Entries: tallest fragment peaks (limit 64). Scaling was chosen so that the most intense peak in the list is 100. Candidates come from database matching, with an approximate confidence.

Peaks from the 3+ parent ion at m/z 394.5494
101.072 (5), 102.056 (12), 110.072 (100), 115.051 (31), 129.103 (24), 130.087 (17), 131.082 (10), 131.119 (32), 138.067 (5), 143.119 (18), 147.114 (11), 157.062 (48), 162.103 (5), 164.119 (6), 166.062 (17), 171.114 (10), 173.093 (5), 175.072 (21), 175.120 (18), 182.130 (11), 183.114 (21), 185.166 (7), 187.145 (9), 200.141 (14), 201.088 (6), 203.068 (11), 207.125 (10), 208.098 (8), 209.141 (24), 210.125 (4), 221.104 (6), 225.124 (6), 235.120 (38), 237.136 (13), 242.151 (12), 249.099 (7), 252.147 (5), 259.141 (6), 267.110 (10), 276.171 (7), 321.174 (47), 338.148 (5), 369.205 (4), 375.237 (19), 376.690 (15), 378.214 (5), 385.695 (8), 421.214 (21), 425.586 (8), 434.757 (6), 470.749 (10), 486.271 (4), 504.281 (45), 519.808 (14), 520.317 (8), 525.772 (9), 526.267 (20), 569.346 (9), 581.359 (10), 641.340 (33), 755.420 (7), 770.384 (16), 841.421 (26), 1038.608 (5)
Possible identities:
1. LQVAEHEVTR, 99%
Modified residues: none
Share of listed intensity explained: 51%
Bond coverage: 8 of 9
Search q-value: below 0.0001
From protein: 37S ribosomal protein MRP2, mitochondrial (MRP2, Q5AJZ7)
Observed mass: 1180.626 Da
Stretches of unproven order: L1-Q2
What each peak is: 175.120 is y1; 276.171 is y2; 375.237 is y3; 504.281 is y4; 641.340 is y5; 321.174 is y5(2+); 770.384 is y6; 385.695 is y6(2+); 841.421 is y7; 421.214 is y7(2+); 470.749 is y8(2+); 242.151 is b2; 259.141 is y2-NH3; 486.271 is y4-H2O; 376.690 is y6-H2O(2+); 525.772 is y9-H2O(2+); 526.267 is y9-NH3(2+); 225.124 is b2-NH3; 143.119 is internal-VA-CO; 171.114 is internal-VA; 173.093 is internal-AE-CO; 201.088 is internal-AE; 249.099 is internal-EH-H2O; 267.110 is internal-EH; 338.148 is internal-AEH; 101.072 is immonium Q; 102.056 is immonium E; 110.072 is immonium H

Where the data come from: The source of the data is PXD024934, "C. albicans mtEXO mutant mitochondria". Sample: Candida albicans. Sample details: material: isolated mitochondria; extract: FASP trypsin digest. The proteins underwent trypsin digestion. Instrument used: LTQ Orbitrap Elite. Fragmentation used: HCD.